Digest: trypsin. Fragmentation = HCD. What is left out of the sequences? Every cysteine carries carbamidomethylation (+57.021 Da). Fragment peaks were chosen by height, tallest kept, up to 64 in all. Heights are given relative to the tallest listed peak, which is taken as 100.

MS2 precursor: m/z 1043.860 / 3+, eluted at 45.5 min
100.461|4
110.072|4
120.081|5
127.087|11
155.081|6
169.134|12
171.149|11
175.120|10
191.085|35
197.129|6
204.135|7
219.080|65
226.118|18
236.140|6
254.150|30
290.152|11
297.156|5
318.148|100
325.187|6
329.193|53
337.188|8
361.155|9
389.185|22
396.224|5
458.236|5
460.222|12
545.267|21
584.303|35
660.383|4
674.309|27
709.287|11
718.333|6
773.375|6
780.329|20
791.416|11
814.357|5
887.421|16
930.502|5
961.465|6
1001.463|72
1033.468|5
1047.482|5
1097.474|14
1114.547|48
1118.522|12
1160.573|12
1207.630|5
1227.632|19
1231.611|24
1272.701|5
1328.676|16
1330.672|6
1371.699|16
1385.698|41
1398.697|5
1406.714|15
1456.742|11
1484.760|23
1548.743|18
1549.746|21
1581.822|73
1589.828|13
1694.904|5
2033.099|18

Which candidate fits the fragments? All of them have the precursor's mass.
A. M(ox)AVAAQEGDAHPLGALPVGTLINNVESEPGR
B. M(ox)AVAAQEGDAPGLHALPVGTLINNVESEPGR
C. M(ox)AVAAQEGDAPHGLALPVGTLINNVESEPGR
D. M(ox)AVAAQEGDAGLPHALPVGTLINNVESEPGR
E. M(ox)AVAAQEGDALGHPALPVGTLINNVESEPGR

Selected: A, M(ox)AVAAQEGDAHPLGALPVGTLINNVESEPGR. Matched b and y ions per candidate: 25 for A, 23 for B, 23 for C, 23 for D and 23 for E.

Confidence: 99%
Peak identities:
318.148  b3
1581.822  y15
1001.463  y9
219.080  b2
329.193  y3
1114.547  y10
1385.698  y13
191.085  a2
254.150  b3-CH4SO
674.309  y6
1484.760  y14
389.185  b4
545.267  y5
1549.746  b16 M+1
1227.632  y11
1548.743  b16
2033.099  y20
887.421  y8
1328.676  y12
1406.714  y28²⁺
1097.474  b11
460.222  b5
169.134  PV-CO internal
791.416  y15²⁺
290.152  a3
175.120  y1
773.375  y7
197.129  PV internal
325.187  b4-CH4SO
718.333  b15²⁺
155.081  b2-CH4SO
396.224  b5-CH4SO
458.236  y4
1694.904  y16
1033.468  b11-CH4SO
110.072  immonium H